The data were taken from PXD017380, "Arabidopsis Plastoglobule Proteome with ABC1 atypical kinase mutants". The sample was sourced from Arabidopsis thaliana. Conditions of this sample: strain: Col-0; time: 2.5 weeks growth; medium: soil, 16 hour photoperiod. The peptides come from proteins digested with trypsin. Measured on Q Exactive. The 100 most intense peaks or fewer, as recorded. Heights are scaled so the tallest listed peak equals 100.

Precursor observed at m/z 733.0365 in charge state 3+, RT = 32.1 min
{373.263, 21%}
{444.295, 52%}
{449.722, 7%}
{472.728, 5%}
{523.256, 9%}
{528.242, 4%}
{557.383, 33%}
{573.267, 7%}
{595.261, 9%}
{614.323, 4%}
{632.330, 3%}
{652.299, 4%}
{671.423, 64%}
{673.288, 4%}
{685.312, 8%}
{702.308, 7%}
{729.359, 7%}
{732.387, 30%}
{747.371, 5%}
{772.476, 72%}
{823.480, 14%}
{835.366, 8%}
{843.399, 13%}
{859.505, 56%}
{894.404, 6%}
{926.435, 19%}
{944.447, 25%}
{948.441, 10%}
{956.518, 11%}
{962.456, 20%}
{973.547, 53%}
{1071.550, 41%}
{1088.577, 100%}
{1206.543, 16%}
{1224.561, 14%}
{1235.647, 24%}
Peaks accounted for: 373.26 (y3), 444.30 (y4), 472.73 (b8-H2O 2+), 557.38 (y5), 671.42 (y6), 729.36 (b6-H2O), 747.37 (b6), 772.48 (y7), 843.40 (b7-H2O), 859.51 (y8), 944.45 (b8-H2O), 956.52 (y9-NH3), 962.46 (b8), 973.55 (y9), 1071.55 (y10-NH3), 1088.58 (y10), 1206.54 (b10-H2O), 1224.56 (b10), 1235.65 (y11)
Leading candidate: EFIKNDNTFDNSTNIAVVR
How sure: 0.99
Molecular formula: C95H149N27O33; Mass error: +3.0 ppm; Share of listed intensity explained: 81%; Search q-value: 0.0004; Source protein: Uncharacterized methyltransferase At2g41040, chloroplastic (At2g41040, Q0WPT7); Protein positions: 226-244; Neutral mass: 2196.088 Da